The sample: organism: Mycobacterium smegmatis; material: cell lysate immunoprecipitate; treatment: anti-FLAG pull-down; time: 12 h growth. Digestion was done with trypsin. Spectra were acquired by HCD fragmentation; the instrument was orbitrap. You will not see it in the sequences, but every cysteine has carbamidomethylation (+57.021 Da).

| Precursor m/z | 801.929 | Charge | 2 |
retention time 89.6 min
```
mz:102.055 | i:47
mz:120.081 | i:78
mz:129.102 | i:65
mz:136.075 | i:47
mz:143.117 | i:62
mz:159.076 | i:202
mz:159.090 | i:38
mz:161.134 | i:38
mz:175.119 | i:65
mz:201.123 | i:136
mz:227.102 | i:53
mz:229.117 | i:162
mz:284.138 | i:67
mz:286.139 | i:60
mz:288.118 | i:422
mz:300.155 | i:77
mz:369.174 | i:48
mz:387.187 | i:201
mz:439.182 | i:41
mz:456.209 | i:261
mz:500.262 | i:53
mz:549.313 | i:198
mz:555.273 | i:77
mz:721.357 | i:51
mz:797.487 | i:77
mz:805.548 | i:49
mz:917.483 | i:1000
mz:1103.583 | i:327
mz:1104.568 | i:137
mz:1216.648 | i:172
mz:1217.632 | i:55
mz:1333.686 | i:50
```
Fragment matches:
- 175.119: y1
- 549.313: y5
- 721.357: y7
- 917.483: y9
- 1103.583: y11
- 159.076: b2
- 288.118: b3
- 387.187: b4
- 369.174: b4-H2O
- 201.123: LS internal
- 229.117: EV internal
- 286.139: GEV internal
- 102.055: Imm-E
- 120.081: Imm-F
Top hit: TGEVLSVPVGDGFLGR (almost certain)
Modifications: none | Matched intensity: 68% | Order taken from the database: T1-G2, S6-V7, P8-V9, G10-D11, G12-G15